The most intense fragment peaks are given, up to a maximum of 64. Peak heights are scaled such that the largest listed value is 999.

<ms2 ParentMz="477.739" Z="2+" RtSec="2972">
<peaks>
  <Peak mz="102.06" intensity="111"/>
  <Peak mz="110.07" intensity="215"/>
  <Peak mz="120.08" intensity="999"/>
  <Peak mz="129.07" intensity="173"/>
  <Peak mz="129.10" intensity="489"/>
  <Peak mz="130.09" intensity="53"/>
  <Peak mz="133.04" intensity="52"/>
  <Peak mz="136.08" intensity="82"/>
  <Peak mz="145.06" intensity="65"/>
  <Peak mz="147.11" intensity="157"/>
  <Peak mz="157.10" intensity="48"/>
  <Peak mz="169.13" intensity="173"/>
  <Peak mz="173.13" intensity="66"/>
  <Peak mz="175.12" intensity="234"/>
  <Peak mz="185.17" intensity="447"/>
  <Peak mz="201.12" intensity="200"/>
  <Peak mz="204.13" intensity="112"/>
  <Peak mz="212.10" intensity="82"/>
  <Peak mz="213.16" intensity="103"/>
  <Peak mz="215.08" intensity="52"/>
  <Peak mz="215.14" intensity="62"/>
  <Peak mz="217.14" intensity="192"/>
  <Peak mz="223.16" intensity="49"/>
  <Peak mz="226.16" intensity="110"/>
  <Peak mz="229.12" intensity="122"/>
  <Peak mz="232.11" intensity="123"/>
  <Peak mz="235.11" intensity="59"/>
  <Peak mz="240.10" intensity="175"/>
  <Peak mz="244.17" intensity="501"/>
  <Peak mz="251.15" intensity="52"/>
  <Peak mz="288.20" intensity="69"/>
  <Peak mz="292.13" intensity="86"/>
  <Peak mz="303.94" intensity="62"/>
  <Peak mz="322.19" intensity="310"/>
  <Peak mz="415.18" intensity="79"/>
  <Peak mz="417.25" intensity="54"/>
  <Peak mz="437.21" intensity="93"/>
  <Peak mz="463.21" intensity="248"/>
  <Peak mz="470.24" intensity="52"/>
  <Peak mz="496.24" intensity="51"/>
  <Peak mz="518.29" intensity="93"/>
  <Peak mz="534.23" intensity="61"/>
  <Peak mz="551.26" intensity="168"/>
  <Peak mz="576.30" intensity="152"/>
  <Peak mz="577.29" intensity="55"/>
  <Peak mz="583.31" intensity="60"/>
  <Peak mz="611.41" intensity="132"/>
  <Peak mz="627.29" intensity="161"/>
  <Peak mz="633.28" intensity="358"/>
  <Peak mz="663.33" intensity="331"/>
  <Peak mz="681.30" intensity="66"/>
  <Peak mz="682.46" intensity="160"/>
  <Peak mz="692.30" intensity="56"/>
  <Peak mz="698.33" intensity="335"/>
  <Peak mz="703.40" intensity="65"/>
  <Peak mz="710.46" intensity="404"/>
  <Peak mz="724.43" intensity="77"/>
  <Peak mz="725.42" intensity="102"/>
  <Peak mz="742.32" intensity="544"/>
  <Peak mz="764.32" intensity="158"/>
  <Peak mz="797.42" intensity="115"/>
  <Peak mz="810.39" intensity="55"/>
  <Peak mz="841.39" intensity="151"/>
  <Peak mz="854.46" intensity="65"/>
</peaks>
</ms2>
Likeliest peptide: KELM(+15.99)DFR
Probability: 0.55
Close rivals: LVMMFEGK (prob. 0.05)
The evidence is split between these peptides.
Measured neutral mass: 953.463 Da
Assigned peaks (top candidate):
120.08  imm(F)
633.28  b5
322.19  y2
175.12  y1
102.06  imm(E)
437.21  y3

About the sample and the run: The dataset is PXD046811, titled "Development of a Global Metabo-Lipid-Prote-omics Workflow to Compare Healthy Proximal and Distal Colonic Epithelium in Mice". This sample is of Mus musculus origin. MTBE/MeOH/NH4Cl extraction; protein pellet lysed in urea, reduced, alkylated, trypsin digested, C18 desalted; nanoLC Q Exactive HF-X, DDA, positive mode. The sample: genotype: wild type; health: healthy. The digestion used trypsin. Acquisition details: instrument Q Exactive HF-X, fragmentation HCD.